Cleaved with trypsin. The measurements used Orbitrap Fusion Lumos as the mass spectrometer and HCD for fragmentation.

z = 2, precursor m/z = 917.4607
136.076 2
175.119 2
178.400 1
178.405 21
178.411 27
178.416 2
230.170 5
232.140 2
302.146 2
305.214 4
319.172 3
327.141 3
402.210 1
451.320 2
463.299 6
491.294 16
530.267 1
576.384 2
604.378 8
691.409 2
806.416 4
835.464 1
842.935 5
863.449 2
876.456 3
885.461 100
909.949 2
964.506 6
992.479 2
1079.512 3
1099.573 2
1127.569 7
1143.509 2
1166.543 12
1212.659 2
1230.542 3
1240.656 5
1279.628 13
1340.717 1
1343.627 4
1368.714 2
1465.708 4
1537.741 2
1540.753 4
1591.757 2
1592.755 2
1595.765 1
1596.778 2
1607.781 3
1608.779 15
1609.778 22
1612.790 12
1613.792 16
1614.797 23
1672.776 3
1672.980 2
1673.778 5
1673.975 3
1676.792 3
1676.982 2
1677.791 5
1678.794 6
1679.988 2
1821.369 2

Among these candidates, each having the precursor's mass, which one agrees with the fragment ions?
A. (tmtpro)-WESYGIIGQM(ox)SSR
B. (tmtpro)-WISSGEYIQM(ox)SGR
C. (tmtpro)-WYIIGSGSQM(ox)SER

Choose B, (tmtpro)-WISSGEYIQM(ox)SGR. Matched b and y ion counts: 5 for A, 14 for B and 3 for C.

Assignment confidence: 0.99
Peaks accounted for:
mz,ion
175.119,y1
232.140,y2
319.172,y3
1143.509,y10
1230.542,y11
1343.627,y12
491.294,b1
604.378,b2
691.409,b3
835.464,b5
964.506,b6
1127.569,b7
1240.656,b8
1368.714,b9
302.146,y3-NH3
402.210,y4-CH4SO
530.267,y5-CH4SO
806.416,y7-CH4SO
992.479,y9-CH4SO
1079.512,y10-CH4SO
1166.543,y11-CH4SO
1279.628,y12-CH4SO
463.299,a1
576.384,a2
1099.573,a7
1212.659,a8
1340.717,a9
885.461,parent-CH4SO^2
136.076,immonium Y
305.214,whole tag